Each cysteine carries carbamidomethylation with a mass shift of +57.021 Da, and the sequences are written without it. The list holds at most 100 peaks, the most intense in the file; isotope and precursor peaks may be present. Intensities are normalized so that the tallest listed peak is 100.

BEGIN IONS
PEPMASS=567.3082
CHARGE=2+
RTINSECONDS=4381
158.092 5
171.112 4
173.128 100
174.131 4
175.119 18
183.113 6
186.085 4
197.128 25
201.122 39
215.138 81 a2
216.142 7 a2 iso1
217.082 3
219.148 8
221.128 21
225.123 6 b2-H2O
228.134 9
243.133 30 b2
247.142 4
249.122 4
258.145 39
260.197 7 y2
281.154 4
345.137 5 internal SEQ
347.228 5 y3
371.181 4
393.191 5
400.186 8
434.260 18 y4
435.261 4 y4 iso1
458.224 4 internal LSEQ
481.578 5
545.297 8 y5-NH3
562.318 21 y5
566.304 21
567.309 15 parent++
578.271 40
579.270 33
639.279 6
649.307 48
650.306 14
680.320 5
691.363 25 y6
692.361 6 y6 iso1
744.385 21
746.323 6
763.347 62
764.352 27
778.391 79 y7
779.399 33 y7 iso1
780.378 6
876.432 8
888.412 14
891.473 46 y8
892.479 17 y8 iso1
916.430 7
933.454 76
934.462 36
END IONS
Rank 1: ELLSEQSSLK
Confidence in the match: secure
Modifications: none
Calculated mass: 1132.5976 Da
Error: +3.8 ppm
Intensity explained: 36%
Bonds covered: 7 of 9
Likely interfering peptide: SLGLNAGQSMR, charge 2, m/z 567.29; its peaks: y1 175.119, b2 201.122, b3 258.145, y3 393.191, y5 578.271, y6 649.307, y7 763.347, y8 876.432, y9 933.454

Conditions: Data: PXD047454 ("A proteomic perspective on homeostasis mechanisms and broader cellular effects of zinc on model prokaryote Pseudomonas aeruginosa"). Sample from Pseudomonas aeruginosa PAO1. Sample details: material: cells; medium: M9 minimal medium; time: 16 h (mid-log phase). Cleaved with trypsin. Spectrometer: Q Exactive.